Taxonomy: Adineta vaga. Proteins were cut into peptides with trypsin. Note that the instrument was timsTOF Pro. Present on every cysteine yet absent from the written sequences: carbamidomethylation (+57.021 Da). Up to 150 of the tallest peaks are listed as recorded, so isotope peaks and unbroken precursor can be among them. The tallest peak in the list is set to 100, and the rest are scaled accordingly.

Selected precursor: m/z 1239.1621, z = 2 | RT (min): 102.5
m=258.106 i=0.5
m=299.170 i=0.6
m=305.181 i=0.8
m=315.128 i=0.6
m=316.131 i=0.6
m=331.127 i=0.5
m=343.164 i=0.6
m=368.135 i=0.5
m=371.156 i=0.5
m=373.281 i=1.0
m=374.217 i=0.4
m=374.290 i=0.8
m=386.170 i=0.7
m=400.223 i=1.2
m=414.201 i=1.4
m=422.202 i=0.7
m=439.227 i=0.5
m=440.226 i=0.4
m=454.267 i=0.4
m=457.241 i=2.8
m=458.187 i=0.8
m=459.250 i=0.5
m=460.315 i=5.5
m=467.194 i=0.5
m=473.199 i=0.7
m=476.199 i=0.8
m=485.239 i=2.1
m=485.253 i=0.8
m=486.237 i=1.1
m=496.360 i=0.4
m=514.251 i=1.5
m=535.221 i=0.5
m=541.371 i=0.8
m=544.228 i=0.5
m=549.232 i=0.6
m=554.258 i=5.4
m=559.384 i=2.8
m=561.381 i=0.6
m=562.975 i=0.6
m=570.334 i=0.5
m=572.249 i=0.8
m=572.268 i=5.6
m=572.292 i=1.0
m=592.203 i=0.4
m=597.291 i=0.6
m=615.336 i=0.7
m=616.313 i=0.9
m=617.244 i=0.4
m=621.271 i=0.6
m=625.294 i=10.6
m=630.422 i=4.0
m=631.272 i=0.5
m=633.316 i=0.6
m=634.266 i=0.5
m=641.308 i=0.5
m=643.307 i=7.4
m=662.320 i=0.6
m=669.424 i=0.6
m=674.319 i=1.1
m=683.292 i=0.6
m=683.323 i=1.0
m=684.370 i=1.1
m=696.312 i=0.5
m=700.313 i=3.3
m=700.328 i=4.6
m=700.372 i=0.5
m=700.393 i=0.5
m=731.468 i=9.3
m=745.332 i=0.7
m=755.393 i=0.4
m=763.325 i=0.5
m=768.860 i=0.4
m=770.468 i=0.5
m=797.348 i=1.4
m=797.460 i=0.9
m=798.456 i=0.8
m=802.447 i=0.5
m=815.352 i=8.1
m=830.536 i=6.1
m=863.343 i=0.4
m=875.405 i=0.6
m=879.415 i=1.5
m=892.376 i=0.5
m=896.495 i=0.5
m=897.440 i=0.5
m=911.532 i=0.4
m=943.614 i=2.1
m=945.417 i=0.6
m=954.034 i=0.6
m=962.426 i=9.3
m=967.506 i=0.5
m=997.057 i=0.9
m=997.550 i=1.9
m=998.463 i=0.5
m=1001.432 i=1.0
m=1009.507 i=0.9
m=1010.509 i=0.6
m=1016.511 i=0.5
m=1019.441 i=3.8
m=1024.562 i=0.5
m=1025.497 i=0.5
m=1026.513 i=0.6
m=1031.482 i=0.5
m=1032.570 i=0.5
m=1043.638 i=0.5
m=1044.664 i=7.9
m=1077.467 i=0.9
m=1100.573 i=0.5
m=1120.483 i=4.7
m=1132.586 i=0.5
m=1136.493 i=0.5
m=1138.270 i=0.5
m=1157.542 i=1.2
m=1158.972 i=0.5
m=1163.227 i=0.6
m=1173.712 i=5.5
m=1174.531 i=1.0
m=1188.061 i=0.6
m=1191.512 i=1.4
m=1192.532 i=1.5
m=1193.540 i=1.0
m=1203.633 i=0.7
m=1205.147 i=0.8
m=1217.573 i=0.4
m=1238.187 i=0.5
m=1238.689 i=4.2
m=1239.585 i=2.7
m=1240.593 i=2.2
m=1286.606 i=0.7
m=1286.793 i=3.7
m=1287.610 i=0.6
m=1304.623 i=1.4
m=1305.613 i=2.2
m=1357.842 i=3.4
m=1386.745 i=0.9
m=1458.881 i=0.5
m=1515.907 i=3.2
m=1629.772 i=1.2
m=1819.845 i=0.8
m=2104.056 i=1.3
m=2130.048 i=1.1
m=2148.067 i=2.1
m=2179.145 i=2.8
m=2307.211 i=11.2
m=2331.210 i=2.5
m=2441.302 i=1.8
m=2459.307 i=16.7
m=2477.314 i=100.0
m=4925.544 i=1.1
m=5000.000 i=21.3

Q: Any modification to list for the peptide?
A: Negative.

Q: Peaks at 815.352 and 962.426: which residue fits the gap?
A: The gap equals 147.074 and corresponds to phenylalanine (F), which has a residue mass of 147.068.

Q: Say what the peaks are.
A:
b3: 299.170
int SAGD: 331.127
int VQD: 343.164
y3: 373.281
b4: 414.201
a5: 457.241
y4: 460.315
b5: 485.239
y5-18: 541.371
b6-18: 554.258
y5: 559.384
b6: 572.268
b7-18: 625.294
y6: 630.422
b7: 643.307
b8-17: 683.292
b8: 700.328
y7: 731.468
b9-18: 797.348
b9: 815.352
y8: 830.536
y9: 943.614
b10: 962.426
y20^2: 997.057
y20^2 iso1: 997.550
b11-18: 1001.432
b11: 1019.441
y21^2: 1032.570
y10: 1044.664
b12: 1120.483
y11: 1173.712
b13: 1191.512
y24^2: 1203.633
b14-18: 1286.606
y12: 1286.793
b14-18 iso1: 1287.610
b14: 1304.623
y13: 1357.842
y14: 1458.881
y15: 1515.907
b17-18: 1629.772
y22: 2179.145
y23: 2307.211
b24: 2331.210
precursor: 2477.314

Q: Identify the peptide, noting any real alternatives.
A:
- AVQDASAGDFGTAIETLVTAVSLIK (99%)

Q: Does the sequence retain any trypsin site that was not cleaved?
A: Missed sites: 0.

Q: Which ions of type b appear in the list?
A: b3, b4, b5, b6, b7, b8, b9, b10, b11, b12, b13, b14 and b24.